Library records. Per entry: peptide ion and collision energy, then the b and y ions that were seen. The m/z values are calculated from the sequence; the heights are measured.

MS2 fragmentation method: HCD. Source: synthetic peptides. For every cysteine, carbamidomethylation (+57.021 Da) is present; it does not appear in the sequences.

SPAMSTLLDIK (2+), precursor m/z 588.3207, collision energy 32
-----
[147.113, 30] "y1";
[185.092, 72] "b2";
[256.129, 100] "b3";
[260.197, 65] "y2";
[375.224, 23] "y3";
[387.170, 17] "b4";
[474.202, 5] "b5";
[488.308, 15] "y4";
[544.805, 40] "y10^2";
[575.249, 2] "b6";
[601.392, 11] "y5";
[688.333, 4] "b7";
[702.440, 19] "y6";
[789.472, 81] "y7";
[801.417, 2] "b8";
[916.444, 6] "b9";
[920.512, 60] "y8";
[991.549, 64] "y9";
[1088.602, 2] "y10"
-----

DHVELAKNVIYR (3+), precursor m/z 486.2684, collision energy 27
-----
[175.119, 9] "y1";
[253.093, 84] "b2";
[332.692, 5] "y5^2";
[338.182, 22] "y2";
[352.162, 24] "b3";
[396.740, 18] "y6^2";
[432.259, 9] "y7^2";
[451.266, 88] "y3";
[454.235, 16] "b8^2";
[481.204, 24] "b4";
[488.801, 18] "y8^2";
[503.769, 11] "b9^2";
[550.335, 56] "y4";
[553.322, 27] "y9^2";
[560.311, 6] "b10^2";
[594.288, 32] "b5";
[602.856, 84] "y10^2";
[664.378, 100] "y5";
[665.325, 47] "b6";
[792.473, 11] "y6";
[793.420, 13] "b7";
[863.510, 6] "y7";
[907.463, 2] "b8";
[976.594, 3] "y8"
-----

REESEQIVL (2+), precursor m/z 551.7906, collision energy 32
-----
[132.102, 6] "y1";
[231.170, 17] "y2";
[316.138, 4] "b5^2";
[380.167, 7] "b6^2";
[415.194, 4] "b3";
[436.709, 2] "b7^2";
[472.313, 2] "y4";
[502.226, 5] "b4";
[631.268, 24] "b5";
[759.327, 100] "b6";
[872.411, 72] "b7";
[971.479, 8] "b8"
-----

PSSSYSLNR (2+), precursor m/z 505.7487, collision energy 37
-----
[175.119, 14] "y1";
[185.092, 16] "b2";
[289.162, 5] "y2";
[402.246, 4] "y3";
[489.278, 20] "y4";
[652.341, 19] "y5";
[739.373, 23] "y6";
[826.405, 56] "y7";
[913.437, 100] "y8"
-----

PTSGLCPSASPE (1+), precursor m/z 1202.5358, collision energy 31
-----
[199.108, 7] "b2";
[245.113, 46] "y2";
[286.140, 8] "b3";
[332.145, 16] "y3";
[343.161, 79] "b4";
[403.182, 2] "y4";
[456.245, 40] "b5";
[490.214, 2] "y5";
[587.267, 100] "y6";
[616.276, 81] "b6";
[713.329, 9] "b7";
[747.298, 29] "y7";
[800.361, 13] "b8";
[871.398, 27] "b9";
[958.430, 45] "b10";
[1004.435, 2] "y10";
[1055.483, 3] "b11"
-----

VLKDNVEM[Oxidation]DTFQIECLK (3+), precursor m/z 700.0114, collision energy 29
-----
[147.113, 21] "y1";
[213.160, 20] "b2";
[260.197, 18] "y2";
[420.228, 41] "y3";
[456.282, 6] "b4";
[469.244, 7] "y7^2";
[530.753, 6] "b9^2";
[549.270, 85] "y4";
[570.325, 10] "b5";
[581.276, 24] "b10^2";
[662.354, 100] "y5";
[669.393, 28] "b6";
[718.840, 5] "b12^2";
[790.413, 80] "y6";
[937.481, 89] "y7";
[943.437, 43] "y15^2";
[999.979, 16] "y16^2";
[1038.529, 18] "y8";
[1060.498, 7] "b9";
[1153.556, 29] "y9";
[1161.546, 15] "b10";
[1300.591, 7] "y10"
-----

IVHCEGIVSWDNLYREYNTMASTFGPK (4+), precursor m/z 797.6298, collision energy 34
-----
[147.113, 34] "y1";
[213.160, 14] "b2";
[244.166, 45] "y2";
[301.187, 50] "y3";
[348.660, 6] "b6^2";
[350.219, 40] "b3";
[448.255, 30] "y4";
[498.253, 10] "b9^2";
[510.249, 12] "b4";
[549.303, 21] "y5";
[636.335, 47] "y6";
[639.292, 18] "b5";
[696.313, 79] "b6";
[707.372, 92] "y7";
[751.359, 5] "y13^2";
[809.397, 100] "b7";
[832.891, 34] "y14^2";
[838.413, 35] "y8";
[889.433, 15] "y15^2";
[908.466, 47] "b8";
[939.460, 26] "y9";
[946.454, 30] "y16^2";
[986.473, 13] "b16^2";
[1003.967, 28] "y17^2";
[1053.503, 8] "y10";
[1097.007, 16] "y18^2";
[1140.523, 27] "y19^2";
[1181.577, 9] "b10"
-----

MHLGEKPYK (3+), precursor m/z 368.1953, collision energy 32
-----
[147.113, 35] "y1";
[204.118, 26] "y3^2";
[268.166, 2] "y4^2";
[269.107, 100] "b2";
[310.176, 52] "y2";
[361.198, 6] "y6^2";
[382.191, 23] "b3";
[397.205, 1] "b7^2";
[407.229, 81] "y3";
[417.740, 5] "y7^2";
[439.212, 8] "b4";
[486.269, 10] "y8^2";
[535.324, 9] "y4";
[568.255, 5] "b5";
[664.366, 2] "y5";
[721.388, 19] "y6";
[834.472, 5] "y7"
-----

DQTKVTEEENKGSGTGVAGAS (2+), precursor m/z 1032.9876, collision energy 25
-----
[244.093, 24] "b2";
[305.146, 8] "y4";
[345.140, 19] "b3";
[404.214, 4] "y5";
[461.235, 8] "y6";
[473.235, 14] "b4";
[562.283, 6] "y7";
[572.304, 55] "b5";
[619.305, 11] "y8";
[673.352, 21] "b6";
[706.337, 8] "y9";
[763.358, 25] "y10";
[802.394, 22] "b7";
[831.384, 6] "b16^2";
[860.921, 19] "y18^2";
[880.919, 60] "b17^2";
[891.453, 11] "y11";
[911.445, 24] "y19^2";
[916.437, 73] "b18^2";
[931.437, 20] "b8";
[944.948, 25] "b19^2";
[975.474, 34] "y20^2";
[980.466, 100] "b20^2";
[1005.496, 17] "y12";
[1060.479, 15] "b9";
[1134.539, 12] "y13";
[1174.522, 10] "b10";
[1263.581, 12] "y14";
[1302.617, 15] "b11";
[1359.639, 3] "b12";
[1392.624, 5] "y15";
[1493.671, 13] "y16"
-----

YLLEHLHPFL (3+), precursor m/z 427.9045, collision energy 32
-----
[132.102, 57] "y1";
[277.155, 37] "b2";
[279.170, 65] "y2";
[376.223, 100] "y3";
[382.216, 17] "y6^2";
[446.737, 9] "y7^2";
[453.745, 12] "b7^2";
[503.279, 28] "y8^2";
[513.282, 20] "y4";
[559.821, 7] "y9^2";
[626.366, 7] "y5";
[656.340, 17] "b5";
[763.425, 22] "y6";
[769.424, 20] "b6";
[892.468, 23] "y7";
[906.483, 13] "b7";
[1005.552, 7] "y8"
-----